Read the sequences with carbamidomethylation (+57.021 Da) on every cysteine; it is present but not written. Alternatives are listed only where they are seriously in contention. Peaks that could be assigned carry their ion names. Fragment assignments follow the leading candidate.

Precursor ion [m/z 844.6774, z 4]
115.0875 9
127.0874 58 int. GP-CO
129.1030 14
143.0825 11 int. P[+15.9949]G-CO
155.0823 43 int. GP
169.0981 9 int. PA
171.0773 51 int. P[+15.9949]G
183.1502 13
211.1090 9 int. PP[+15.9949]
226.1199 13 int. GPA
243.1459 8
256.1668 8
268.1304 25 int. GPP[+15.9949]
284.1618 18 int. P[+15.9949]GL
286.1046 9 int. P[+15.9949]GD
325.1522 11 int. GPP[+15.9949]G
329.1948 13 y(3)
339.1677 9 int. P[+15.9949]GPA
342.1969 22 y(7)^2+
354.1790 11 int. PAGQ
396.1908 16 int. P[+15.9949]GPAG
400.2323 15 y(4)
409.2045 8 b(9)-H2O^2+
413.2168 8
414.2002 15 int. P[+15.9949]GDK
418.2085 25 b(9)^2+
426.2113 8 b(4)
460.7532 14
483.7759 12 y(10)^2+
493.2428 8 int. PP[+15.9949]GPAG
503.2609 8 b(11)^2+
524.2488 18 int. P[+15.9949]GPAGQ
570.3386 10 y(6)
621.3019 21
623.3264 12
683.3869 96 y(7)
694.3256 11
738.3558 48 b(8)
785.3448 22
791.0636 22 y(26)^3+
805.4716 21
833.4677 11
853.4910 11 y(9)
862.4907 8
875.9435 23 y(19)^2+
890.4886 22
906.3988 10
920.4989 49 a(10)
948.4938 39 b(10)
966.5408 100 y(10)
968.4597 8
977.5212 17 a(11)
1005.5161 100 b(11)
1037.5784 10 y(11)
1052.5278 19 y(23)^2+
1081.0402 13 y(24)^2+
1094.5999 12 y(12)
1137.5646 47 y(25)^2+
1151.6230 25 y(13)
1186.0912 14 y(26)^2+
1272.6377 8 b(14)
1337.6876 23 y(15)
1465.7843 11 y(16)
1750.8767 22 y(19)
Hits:
  DGPRGPTGPIGPP[+15.9949]GPAGQP[+15.9949]GDKGEGGAP[+15.9949]GLP[+15.9949]GIAGPR [75%]
Observed mass: 3374.680 Da

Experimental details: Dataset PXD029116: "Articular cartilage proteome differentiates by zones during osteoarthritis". Source species: Homo sapiens. Sample conditions: material: articular cartilage; extract: superficial zone. Protein digestion was performed with trypsin. Recorded on Q Exactive.